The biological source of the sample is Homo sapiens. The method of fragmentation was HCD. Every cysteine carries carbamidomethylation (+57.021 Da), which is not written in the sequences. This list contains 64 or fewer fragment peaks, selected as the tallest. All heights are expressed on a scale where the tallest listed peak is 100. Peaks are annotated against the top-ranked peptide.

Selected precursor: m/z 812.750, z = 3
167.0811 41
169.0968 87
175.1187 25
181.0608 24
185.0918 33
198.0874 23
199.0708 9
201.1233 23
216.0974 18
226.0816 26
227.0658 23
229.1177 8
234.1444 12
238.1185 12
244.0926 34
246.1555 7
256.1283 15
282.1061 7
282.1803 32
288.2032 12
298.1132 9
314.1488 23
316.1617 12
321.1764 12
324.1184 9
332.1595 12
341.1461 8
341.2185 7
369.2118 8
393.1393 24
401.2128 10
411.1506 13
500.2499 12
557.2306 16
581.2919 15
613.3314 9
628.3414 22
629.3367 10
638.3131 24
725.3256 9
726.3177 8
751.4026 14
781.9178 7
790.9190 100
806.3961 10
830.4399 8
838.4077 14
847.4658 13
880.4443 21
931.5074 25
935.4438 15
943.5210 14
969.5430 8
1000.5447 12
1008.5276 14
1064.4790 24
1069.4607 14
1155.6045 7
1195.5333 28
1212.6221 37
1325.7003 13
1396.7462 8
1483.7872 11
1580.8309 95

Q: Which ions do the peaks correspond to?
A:
- y2, 234.1444
- y3, 321.1764
- y5, 581.2919
- y6, 638.3131
- y7, 751.4026
- y8, 880.4443
- y9, 1008.5276
- y10, 1155.6045
- y11, 1212.6221
- y12, 1325.7003
- y13, 1396.7462
- y14, 1483.7872
- y15, 1580.8309
- y15++, 790.9190
- y16++, 847.4658
- y18++, 931.5074
- b2, 244.0926
- b3, 341.1461
- y15-H2O++, 781.9178
- b2-H2O, 226.0816
- b2-NH3, 227.0658
- b3-NH3, 324.1184
- b4-NH3, 411.1506
- b5-H2O, 557.2306
- b7-H2O, 725.3256
- b8-H2O, 838.4077
- a2, 216.0974
- int. PS-H2O, 167.0811
- int. PA, 169.0968
- int. PS, 185.0918
- int. PSA-H2O, 238.1185
- int. PSA, 256.1283
- int. PAI, 282.1803
- int. PSF-H2O, 314.1488
- int. PSF, 332.1595
- int. AIPS, 369.2118
- int. PSFPA, 500.2499
- int. PSFPAI, 613.3314

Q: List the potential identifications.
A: QDPSFPAIPSALGFKELGPYSSK (0.99)

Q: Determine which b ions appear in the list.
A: b2 and b3.

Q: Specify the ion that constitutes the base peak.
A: m/z 790.9190 represents y15++, namely the last 15 residues (PSALGFKELGPYSSK), charge 2+.

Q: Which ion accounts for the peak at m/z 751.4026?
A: The m/z 751.4026 peak is y7, meaning the last 7 residues (LGPYSSK), charge 1+.

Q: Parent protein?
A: Calpain-2 catalytic subunit (CAPN2, P17655), residues 47 to 69.